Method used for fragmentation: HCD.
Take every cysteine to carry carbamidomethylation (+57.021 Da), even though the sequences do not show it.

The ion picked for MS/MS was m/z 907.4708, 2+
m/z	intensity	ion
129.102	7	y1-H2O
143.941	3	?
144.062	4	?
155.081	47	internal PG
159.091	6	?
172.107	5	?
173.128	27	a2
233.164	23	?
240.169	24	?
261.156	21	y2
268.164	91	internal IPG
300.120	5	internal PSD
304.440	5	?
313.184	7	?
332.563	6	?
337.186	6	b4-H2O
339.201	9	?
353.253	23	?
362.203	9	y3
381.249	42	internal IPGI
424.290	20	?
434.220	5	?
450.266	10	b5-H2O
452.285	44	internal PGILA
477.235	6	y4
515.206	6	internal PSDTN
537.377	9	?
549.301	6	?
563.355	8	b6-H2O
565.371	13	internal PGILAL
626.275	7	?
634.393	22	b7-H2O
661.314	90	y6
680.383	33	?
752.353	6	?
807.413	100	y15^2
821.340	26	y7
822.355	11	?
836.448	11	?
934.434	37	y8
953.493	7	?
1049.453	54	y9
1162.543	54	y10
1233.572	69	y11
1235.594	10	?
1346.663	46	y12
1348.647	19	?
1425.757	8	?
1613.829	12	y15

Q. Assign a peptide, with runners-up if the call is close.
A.
1. SIPGILALDLCPSDTNK, probability 99%

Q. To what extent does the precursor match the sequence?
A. Computed m/z 907.4719, giving -1.2 ppm error.